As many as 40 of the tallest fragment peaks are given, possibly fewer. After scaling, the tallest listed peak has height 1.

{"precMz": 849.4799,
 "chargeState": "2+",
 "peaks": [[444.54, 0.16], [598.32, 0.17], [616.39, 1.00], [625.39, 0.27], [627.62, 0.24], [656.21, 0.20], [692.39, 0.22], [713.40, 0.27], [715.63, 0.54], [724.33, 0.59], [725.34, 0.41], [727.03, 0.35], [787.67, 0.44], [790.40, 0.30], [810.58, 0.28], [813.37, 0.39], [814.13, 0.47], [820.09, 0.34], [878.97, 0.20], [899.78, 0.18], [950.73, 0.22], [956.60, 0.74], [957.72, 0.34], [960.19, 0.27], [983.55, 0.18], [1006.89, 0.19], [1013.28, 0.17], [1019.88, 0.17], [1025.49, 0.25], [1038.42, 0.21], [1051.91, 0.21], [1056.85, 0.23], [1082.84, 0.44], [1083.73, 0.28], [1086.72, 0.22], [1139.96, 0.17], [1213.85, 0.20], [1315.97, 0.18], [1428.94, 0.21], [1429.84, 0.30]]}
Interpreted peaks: y4+ at 444.54, y6+ at 616.39, y7+ at 715.63, y9+ at 956.60, y12+ at 1213.85, y14+ at 1428.94, b9+ at 983.55, b10+ at 1082.84, b6-H2O+ at 625.39, y6-H2O+ or y12-H2O++ at 598.32, y9+ M+1 at 957.72, b10+ M+1 at 1083.73
Suggested sequence: [Carbamidomethyl]-IVNTGTVLQVGDGIVR [40%]

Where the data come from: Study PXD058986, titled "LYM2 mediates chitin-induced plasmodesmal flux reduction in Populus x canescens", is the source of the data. Species sampled: Populus tremula x Populus alba. Cleavage enzyme: trypsin. Data were collected on LTQ Orbitrap Velos. Fragment masses are of low resolution, good to about 0.5 m/z.